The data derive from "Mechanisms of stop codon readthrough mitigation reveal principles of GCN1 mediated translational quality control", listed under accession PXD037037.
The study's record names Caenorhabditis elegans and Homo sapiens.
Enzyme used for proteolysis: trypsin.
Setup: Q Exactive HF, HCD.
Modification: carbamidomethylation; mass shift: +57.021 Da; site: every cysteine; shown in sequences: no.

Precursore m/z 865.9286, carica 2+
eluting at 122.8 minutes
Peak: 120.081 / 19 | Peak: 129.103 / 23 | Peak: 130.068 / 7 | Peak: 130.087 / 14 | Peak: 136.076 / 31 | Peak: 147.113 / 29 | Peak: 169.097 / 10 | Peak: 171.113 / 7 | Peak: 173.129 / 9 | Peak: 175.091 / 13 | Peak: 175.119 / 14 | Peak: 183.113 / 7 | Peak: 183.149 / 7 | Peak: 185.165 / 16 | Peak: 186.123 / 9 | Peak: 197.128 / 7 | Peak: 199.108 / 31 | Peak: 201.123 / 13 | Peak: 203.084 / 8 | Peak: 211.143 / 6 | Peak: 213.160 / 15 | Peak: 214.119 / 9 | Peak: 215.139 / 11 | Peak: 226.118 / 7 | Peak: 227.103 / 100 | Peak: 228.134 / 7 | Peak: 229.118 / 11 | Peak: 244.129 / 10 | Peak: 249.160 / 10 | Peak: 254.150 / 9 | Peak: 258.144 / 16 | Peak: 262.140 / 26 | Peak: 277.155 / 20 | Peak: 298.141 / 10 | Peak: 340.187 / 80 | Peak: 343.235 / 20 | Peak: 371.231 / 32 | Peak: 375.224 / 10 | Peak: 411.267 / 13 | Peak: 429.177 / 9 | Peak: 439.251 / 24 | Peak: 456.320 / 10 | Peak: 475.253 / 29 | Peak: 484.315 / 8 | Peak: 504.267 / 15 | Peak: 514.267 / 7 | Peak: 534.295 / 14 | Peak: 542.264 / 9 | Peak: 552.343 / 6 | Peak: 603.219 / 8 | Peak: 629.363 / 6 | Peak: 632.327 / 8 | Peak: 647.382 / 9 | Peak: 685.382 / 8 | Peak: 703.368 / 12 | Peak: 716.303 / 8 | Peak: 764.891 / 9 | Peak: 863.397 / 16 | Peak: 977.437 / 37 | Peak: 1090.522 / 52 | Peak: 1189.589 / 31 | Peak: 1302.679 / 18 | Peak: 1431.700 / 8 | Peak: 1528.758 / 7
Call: MAPELVLNCAQEIDK [99%]
Elemental formula: C73H123N19O25S2
Theoretical neutral mass: 1729.8379 Da
Matched intensity: 44%
Backbone bonds with an ion: 13 of 14
Species: Caenorhabditis elegans
Ions assigned: 129.10 y1-H2O, 130.09 y1-NH3, 147.11 y1, 175.09 a2, 203.08 b2, 244.13 y2-H2O, 262.14 y2, 298.14 int(APE), 340.19 int(PEL), 375.22 y3, 429.18 b4, 504.27 y4, 514.27 a5, 542.26 b5, 552.34 int(PELVL), 632.33 y5, 703.37 y6, 764.89 y13^2+, 863.40 y7, 977.44 y8, 1090.52 y9, 1189.59 y10, 1302.68 y11, 1431.70 y12, 1528.76 y13